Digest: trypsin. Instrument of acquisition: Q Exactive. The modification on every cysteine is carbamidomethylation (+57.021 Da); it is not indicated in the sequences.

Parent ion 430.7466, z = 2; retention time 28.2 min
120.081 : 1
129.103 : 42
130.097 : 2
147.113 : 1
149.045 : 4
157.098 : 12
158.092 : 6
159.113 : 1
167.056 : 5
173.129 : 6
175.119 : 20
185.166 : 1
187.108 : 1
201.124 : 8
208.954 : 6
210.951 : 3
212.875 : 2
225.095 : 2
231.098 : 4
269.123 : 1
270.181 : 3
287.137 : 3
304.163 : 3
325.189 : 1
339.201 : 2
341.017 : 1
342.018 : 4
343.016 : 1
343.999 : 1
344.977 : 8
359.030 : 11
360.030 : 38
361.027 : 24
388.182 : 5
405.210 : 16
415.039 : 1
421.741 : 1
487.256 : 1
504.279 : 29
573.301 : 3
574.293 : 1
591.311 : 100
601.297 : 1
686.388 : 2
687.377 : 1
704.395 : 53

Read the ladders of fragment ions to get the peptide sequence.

Since the precursor at m/z 430.7466 has charge 2+, its neutral mass is 859.479 Da.

Reading the y ions from the C-terminus, with water plus a proton (19.018) as the start:
y1 175.119: +156.101 = R
y2 304.163: +129.044 = E
y3 405.210: +101.047 = T
y4 504.279: +99.069 = V
y5 591.311: +87.032 = S
y6 704.395: +113.084 = L/I
The gap from the last y ion to the whole peptide (MH+) is 156.09, which corresponds to a gap (could be R, or G + V, in either order)

b series from the N-terminal end, starting value H+ (1.007):
b 157.098: +156.091 = a gap (could be R, or G + V, in either order)
b 270.181: +113.083 = L/I

These steps get as far as [gap 156.091]LSVTER, leaving the gaps open. Any L could be I.

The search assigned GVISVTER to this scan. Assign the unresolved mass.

156.091: GV, 156.090 by calculation
Peptide mass: 859.476 Da (calculated).

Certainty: 0.99
Labelled peaks:
| m/z | ion |
|---|---|
| 591.311 | y5 |
| 704.395 | y6 |
| 129.103 | a2 |
| 504.279 | y4 |
| 175.119 | y1 |
| 405.210 | y3 |
| 157.098 | b2 |
| 201.124 | internal IS |
| 173.129 | internal IS-CO |
| 158.092 | y1-NH3 |
| 388.182 | y3-NH3 |
| 231.098 | internal TE |
| 573.301 | y5-H2O |
| 270.181 | b3 |
| 287.137 | y2-NH3 |
| 304.163 | y2 |
| 339.201 | b4-H2O |
| 686.388 | y6-H2O |
| 187.108 | internal SV |
| 487.256 | y4-NH3 |
| 159.113 | internal SV-CO |
| 421.741 | prec-H2O++ |